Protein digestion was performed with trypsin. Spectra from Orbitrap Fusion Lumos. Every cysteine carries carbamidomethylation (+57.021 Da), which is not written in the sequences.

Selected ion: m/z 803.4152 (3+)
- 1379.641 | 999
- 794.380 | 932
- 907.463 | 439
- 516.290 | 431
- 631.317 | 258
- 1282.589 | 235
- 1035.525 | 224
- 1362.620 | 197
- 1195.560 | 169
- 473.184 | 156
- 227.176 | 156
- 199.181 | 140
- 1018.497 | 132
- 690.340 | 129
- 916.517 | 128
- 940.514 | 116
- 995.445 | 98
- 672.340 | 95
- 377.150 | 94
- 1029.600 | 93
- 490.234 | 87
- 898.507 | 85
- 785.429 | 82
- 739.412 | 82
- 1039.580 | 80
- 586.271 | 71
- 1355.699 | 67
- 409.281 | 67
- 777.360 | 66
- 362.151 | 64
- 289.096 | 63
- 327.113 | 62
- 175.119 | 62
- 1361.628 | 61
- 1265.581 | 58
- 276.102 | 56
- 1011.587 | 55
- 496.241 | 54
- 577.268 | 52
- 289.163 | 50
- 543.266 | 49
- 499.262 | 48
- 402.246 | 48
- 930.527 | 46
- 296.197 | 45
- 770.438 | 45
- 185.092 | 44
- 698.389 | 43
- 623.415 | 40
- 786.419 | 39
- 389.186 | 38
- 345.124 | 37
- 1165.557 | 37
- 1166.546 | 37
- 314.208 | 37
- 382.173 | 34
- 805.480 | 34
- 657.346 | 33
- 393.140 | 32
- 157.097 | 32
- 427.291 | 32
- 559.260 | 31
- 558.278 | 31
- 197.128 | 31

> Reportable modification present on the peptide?
Yes, record oxidation on M7.

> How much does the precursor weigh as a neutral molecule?
Taking the proton mass 1.00728 off the m/z and then multiplying by 3 gives 2407.224 Da.

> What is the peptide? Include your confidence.
LLLSLTM(+15.99)QIPSCQIYDNINR (95%)

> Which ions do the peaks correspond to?
157.097 is int PS-CO, 175.119 is y(1), 185.092 is int PS, 199.181 is a(2), 227.176 is b(2), 276.102 is int M(+15.99)Q, 289.096 is int CQ, 289.163 is y(2), 296.197 is int LLS-H2O, 314.208 is int LLS, 327.113 is int PSC-H2O, 345.124 is int PSC, 377.150 is int TM(+15.99)Q, 389.186 is int M(+15.99)QI, 393.140 is int YDN, 402.246 is y(3), 409.281 is b(4)-H2O, 427.291 is b(4), 473.184 is int PSCQ, 490.234 is int LTM(+15.99)Q, 499.262 is y(4)-NH3, 516.290 is y(4), 623.415 is b(6)-H2O, 631.317 is y(5), 777.360 is y(6)-NH3, 794.380 is y(6), 898.507 is b(8)-H2O, 907.463 is y(7), 916.517 is b(8), 1011.587 is b(9)-H2O, 1018.497 is y(8)-NH3, 1029.600 is b(9), 1035.525 is y(8), 1195.560 is y(9), 1282.589 is y(10), 1355.699 is b(12)-H2O, 1361.628 is y(11)-H2O, 1362.620 is y(11)-NH3, 1379.641 is y(11)

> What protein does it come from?
Heat shock factor 2-binding protein (g.24389, A0A1B6F7W5, Cuerna arida), residues 231 to 250 (shared; other genes: 1).

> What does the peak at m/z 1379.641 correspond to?
Assignment for m/z 1379.641: y(11), i.e. the last 11 residues (PSCQIYDNINR), charge 1+.